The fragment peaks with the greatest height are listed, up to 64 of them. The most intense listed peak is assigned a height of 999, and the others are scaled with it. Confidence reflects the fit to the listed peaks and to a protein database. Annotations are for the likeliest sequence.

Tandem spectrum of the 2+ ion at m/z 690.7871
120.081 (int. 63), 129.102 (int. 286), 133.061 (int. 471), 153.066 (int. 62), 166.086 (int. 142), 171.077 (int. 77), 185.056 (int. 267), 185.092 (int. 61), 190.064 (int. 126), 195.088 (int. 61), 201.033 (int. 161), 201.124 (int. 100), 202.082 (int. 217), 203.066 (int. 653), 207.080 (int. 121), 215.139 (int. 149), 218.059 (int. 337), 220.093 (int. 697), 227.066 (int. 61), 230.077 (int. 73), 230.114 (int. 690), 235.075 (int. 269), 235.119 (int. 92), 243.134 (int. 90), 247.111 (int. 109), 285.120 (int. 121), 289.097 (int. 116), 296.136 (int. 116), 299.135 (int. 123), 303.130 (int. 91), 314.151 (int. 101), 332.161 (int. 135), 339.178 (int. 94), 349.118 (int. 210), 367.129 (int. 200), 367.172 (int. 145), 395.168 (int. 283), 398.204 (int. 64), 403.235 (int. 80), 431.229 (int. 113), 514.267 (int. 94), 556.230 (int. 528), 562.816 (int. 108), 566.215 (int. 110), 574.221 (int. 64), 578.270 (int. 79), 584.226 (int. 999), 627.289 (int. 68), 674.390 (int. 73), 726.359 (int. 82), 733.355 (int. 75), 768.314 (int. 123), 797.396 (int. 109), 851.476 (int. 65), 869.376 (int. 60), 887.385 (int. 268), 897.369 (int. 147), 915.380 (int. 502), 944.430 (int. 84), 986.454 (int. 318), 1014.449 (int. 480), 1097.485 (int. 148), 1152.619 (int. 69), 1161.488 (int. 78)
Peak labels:
y1: 133.06
y2: 220.09
y3: 367.13
b2: 218.06
b3: 289.10
b6: 584.23
b8: 768.31
b9: 915.38
b10: 1014.45
b11: 1161.49
y2-H2O: 202.08
y2-NH3: 203.07
y3-CH4SO: 303.13
y3-H2O: 349.12
y7-CH4SO: 733.36
b6-H2O: 566.22
b9-H2O: 897.37
b11-CH4SO: 1097.49
a2: 190.06
a6: 556.23
a9: 887.39
a10: 986.45
int PS: 185.09
int GH: 195.09
int M[Oxidation]S-CO: 207.08
int ATG: 230.11
int M[Oxidation]S: 235.08
int HP: 235.12
int VM[Oxidation]: 247.11
int TGH: 296.14
int PSF-H2O: 314.15
int PSF: 332.16
int ATGH: 367.17
int PSFV: 431.23
int PSFVM[Oxidation]: 578.27
Imm-F: 120.08
Hits:
* GC[Carbamidomethyl]ATGHPSFVM[Oxidation]SN (high, 99%)
Mods: carbamidomethylation on C2 and oxidation on M11
Calculated mass: 1379.5598 Da
Precursor mass error: -0.1 ppm
Share of listed intensity explained: 74%
Bonds covered: 8 of 12
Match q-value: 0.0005
Source protein: Adenosylhomocysteinase (ahcy-1, P27604)
Taxon: Caenorhabditis elegans
Precursor neutral mass: 1379.560 Da
Cleavage: one end was not made by the enzyme

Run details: Taxon: Caenorhabditis elegans. Recorded for this sample: strain: syp-4::ha(ie29); gfp::cosa-1(meIs8); genotype: HA-tagged SYP-4, GFP-tagged COSA-1; material: meiotic nuclei from germline; time: young adult (48 hours after L1); medium: peptone-enriched nematode growth medium with E. coli OP50; treatment: bait: anti-HA antibody (SYP-4::HA); extract: anti-HA immunoprecipitation, in-gel digestion. Enzyme: chymotrypsin.